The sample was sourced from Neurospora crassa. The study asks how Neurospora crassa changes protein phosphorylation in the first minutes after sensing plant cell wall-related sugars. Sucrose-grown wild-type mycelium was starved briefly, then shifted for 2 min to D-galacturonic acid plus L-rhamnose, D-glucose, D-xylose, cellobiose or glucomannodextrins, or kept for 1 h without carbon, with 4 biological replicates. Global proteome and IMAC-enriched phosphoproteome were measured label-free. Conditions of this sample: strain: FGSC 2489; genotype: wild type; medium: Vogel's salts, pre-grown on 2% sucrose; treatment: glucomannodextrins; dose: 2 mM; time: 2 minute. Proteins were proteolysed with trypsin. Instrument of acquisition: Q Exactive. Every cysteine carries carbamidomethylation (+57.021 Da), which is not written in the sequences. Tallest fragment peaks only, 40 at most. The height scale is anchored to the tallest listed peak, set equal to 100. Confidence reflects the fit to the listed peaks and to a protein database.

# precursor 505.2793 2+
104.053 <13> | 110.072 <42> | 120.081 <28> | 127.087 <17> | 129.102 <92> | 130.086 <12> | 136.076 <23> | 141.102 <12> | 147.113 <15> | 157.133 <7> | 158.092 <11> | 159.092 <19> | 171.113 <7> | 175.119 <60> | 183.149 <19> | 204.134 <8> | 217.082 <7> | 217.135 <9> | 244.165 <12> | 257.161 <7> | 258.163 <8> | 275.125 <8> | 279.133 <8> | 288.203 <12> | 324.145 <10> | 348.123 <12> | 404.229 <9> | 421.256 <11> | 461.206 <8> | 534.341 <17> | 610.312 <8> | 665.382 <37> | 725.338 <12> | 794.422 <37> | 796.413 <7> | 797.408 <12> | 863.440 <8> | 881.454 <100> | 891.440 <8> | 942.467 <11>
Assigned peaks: 175.119: y(1), 421.256: y(3), 534.341: y(4), 665.382: y(5), 794.422: y(6), 881.454: y(7), 158.092: y(1)-NH3, 257.161: y(2)-NH3, 404.229: y(3)-NH3, 863.440: y(7)-H2O, 217.082: internal SE, 348.123: internal SEM, 461.206: internal SEML, 104.053: immonium M, 120.081: immonium F
Possible peptides:
#1 KSEMLFVR - very strong
Modified residues: none
Calculated monoisotopic mass: 1008.5426 Da
Precursor error: +1.4 ppm
Matched intensity: 48%
Backbone bonds with an ion: 6 of 7
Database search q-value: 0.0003
Protein: LSM complex subunit LSM3 (LSM3, Q7S1Q3)
Organism: Neurospora crassa
Observed mass: 1008.544 Da